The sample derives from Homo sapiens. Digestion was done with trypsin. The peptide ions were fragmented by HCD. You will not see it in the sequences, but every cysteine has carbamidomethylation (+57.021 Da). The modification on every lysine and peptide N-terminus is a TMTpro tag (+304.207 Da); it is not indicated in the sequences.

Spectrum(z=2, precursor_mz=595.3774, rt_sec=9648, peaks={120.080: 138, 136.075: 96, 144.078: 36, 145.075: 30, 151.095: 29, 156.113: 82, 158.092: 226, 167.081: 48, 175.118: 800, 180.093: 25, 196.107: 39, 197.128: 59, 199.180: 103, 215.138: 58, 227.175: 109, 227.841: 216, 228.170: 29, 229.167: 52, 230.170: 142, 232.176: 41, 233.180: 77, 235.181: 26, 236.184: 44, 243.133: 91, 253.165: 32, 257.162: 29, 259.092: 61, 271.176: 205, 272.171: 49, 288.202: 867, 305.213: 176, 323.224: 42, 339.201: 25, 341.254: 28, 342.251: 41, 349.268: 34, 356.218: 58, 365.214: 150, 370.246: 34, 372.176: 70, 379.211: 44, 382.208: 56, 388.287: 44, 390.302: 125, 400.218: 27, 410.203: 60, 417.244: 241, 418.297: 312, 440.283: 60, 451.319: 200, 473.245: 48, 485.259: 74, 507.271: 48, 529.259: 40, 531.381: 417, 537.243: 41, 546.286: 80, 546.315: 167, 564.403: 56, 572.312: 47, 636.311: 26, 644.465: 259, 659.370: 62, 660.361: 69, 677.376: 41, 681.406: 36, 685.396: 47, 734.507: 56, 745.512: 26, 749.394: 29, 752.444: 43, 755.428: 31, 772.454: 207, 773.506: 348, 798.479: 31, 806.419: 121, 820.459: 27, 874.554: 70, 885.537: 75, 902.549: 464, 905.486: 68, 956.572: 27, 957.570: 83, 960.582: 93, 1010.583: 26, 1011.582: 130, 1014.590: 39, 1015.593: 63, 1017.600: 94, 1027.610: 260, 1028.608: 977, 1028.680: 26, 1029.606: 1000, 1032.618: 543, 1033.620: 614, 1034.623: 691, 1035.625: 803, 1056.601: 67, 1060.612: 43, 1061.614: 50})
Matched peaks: 175.12 [y1 +R], 288.20 [y2 +L], 417.24 [y3 +E], 546.29 [y4 +E], 659.37 [y5 +L], 772.45 [y6 +I], 418.30 [b1 +L], 531.38 [b2 +I], 644.47 [b3 +L], 773.51 [b4 +E], 902.55 [b5 +E], 158.09 [y1-NH3], 271.18 [y2-NH3], 400.22 [y3-NH3], 529.26 [y4-NH3], 755.43 [y6-NH3], 390.30 [a1], 745.51 [a4], 874.55 [a5], 356.22 [internal ILE], 372.18 [internal LEE], 485.26 [internal ILEE], 305.21 [intact tag]
First choice: LILEELR (prob. 0.45); or LLLEEIR (prob. 0.25); or LLLEELR (prob. 0.25); or ILIEELR (prob. 0.05)